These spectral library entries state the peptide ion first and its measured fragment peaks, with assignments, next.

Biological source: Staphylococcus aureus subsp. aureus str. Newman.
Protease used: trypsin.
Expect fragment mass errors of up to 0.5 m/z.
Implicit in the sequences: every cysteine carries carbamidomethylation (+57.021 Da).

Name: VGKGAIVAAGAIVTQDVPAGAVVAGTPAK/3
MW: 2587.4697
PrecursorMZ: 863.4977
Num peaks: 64
444.3 3
455.3 3 y5-H2O+
473.3 4 y5+
519.9 10 y12++
526.5 4
527.4 2
540.4 3
544.3 6 y6+
569.5 3
582.6 3
591.3 2
611.7 3
634.0 4
643.4 5 y7+
655.7 6
661.3 3
668.7 5
670.0 10
683.9 5
718.1 5
719.6 6
726.5 13 b16++
767.0 13 b17-H2O++
774.6 5
775.9 9 b17++
776.6 6
796.3 9
813.4 5
821.7 6
835.4 4
839.4 4
845.6 18
846.4 4
854.7 4
895.5 4 b11+
926.6 3
941.5 3 y11+
942.3 3
964.7 4
969.0 3
989.6 5
1000.2 4
1008.8 6 b12+
1013.3 13
1038.6 100 y12+
1039.7 24 y12+ isotope
1068.7 4
1079.0 4
1080.1 4
1087.6 3
1107.9 5 b13+
1108.8 3 b13+ isotope
1129.0 3
1137.9 8 y13+ or b26++
1138.8 3
1181.8 3
1210.9 2
1252.8 5 y14+
1253.8 3 y14+ isotope
1381.0 2 y15+
1409.8 2
1483.7 3
1551.5 6
1552.2 2
Confidence: confident, 99%